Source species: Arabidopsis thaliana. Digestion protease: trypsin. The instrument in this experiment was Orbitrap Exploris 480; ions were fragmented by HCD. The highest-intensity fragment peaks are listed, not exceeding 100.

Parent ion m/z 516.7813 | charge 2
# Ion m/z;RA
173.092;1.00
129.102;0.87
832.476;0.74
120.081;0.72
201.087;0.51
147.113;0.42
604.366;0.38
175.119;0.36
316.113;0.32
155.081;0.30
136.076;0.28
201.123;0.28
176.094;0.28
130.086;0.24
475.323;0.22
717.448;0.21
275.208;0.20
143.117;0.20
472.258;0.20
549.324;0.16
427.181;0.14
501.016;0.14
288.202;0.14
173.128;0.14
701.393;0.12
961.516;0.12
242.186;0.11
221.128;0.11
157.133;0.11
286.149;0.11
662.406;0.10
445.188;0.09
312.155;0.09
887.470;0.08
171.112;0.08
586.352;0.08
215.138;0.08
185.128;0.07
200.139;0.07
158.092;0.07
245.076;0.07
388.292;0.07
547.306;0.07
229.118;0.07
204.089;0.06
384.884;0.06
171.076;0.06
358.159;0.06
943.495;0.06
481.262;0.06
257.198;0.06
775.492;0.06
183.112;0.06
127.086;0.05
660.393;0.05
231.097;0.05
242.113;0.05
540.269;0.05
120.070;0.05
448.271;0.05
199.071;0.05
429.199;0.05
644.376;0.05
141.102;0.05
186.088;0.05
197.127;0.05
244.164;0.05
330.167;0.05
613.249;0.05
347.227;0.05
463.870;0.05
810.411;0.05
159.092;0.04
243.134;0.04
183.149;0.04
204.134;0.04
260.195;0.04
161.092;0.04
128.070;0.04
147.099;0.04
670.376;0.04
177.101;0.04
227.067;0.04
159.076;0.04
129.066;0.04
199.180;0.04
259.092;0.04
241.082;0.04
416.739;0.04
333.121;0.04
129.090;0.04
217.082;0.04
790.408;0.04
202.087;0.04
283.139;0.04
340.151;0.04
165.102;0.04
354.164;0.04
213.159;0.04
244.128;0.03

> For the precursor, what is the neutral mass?
Taking the proton mass 1.00728 off the m/z and then multiplying by 2 gives 1031.548 Da.

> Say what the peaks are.
ion	m/z
y1	147.113
y2	275.208
y3	388.292
y4	475.323
y5	604.366
y6	717.448
y7	832.476
y7²⁺	416.739
y8	961.516
y8²⁺	481.262
b2	201.087
b3	316.113
b4	429.199
y1-H2O	129.102
y1-NH3	130.086
y2-H2O	257.198
y5-H2O	586.352
y8-H2O²⁺	472.258
a2	173.092
int. IES-H2O	312.155
int. IES	330.167
int. EDI-H2O	340.151
int. EDI	358.159

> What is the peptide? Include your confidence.
AEDIESLKK
P(correct): 99%

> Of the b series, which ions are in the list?
b2, b3 and b4.